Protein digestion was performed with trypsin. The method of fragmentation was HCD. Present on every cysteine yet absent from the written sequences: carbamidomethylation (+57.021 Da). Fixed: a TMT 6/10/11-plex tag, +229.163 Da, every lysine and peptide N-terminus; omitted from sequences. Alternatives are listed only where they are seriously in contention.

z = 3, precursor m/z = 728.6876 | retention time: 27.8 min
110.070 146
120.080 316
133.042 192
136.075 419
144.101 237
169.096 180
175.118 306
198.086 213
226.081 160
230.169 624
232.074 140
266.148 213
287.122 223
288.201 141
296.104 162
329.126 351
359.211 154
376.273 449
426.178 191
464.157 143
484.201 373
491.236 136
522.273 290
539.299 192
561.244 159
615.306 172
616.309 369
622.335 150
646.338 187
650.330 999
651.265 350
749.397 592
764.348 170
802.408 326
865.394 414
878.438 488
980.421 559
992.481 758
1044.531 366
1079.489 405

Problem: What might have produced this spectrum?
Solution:
1. EYQVENIVDTLCANMR - 99%

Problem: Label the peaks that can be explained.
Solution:
mz,ion
175.118,y1
491.236,y4
651.265,y5
764.348,y6
865.394,y7
980.421,y8
1079.489,y9
359.211,b1
522.273,b2
650.330,b3
749.397,b4
878.438,b5
992.481,b6
622.335,a3
232.074,internal CA
133.042,imm C(cam)
136.075,imm Y
230.169,whole tag

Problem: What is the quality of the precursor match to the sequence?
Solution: m/z calculated: 728.6924. Resulting error: -6.6 ppm.

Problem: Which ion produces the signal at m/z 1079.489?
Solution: m/z 1079.489 is y9: the last 9 residues (VDTLCANMR), charge 1+.

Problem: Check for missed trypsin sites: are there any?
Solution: Count: 0.